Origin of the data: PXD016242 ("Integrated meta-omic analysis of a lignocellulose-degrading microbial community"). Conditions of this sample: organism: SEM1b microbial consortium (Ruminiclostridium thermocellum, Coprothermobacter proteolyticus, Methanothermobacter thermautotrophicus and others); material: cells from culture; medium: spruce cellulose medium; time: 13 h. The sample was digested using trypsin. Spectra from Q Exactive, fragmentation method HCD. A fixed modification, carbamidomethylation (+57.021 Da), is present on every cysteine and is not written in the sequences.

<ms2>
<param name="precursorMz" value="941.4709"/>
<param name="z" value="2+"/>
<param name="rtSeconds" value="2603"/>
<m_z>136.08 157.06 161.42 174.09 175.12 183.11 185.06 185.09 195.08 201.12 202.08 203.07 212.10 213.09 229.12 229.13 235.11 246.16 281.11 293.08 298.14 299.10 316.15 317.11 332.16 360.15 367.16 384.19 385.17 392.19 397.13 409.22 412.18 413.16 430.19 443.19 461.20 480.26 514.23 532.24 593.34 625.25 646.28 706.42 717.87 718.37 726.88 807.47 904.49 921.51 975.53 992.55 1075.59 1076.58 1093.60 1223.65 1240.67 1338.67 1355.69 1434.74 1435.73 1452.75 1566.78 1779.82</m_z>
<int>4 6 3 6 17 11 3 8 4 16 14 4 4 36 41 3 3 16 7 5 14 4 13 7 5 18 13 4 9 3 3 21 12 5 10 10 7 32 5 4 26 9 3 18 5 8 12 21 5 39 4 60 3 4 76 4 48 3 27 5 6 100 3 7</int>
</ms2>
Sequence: LDSNPDFTANTLLAYAR [confident]
Modifications: none
Theoretical neutral mass: 1880.9268 Da
Error: +0.2 ppm
Share of listed intensity explained: 90%
Bonds covered: 15 of 16
From protein: Meso-diaminopimelate D-dehydrogenase (ddh, A3DDX7)
Species: Acetivibrio thermocellus
Precursor neutral mass: 1880.927 Da
Order taken from the database: L1-D2
Ions assigned:
136.08: imm. Y
174.09: internal SN-CO
175.12: y_1
185.06: internal DS-H2O
185.09: internal PD-CO
201.12: a_2
202.08: internal SN
203.07: internal DS
212.10: internal NP
213.09: internal PD
229.12: b_2
229.13: y_2-NH3
235.11: internal AY
246.16: y_2
298.14: b_3-H2O
299.10: internal DSN-H2O
316.15: b_3
317.11: internal DSN
360.15: internal PDF
392.19: y_3-NH3
409.22: y_3
412.18: b_4-H2O
413.16: b_4-NH3
430.19: b_4
461.20: internal PDFT
480.26: y_4
532.24: internal PDFTA
593.34: y_5
625.25: b_6-NH3
646.28: internal PDFTAN
706.42: y_6
717.87: y_13-H2O²⁺
718.37: y_13-H2O²⁺ iso1
726.88: y_13²⁺
807.47: y_7
904.49: y_8-NH3
921.51: y_8
975.53: y_9-NH3
992.55: y_9
1075.59: y_10-H2O
1076.58: y_10-NH3
1093.60: y_10
1223.65: y_11-NH3
1240.67: y_11
1338.67: y_12-NH3
1355.69: y_12
1434.74: y_13-H2O
1435.73: y_13-H2O iso1
1452.75: y_13
1566.78: y_14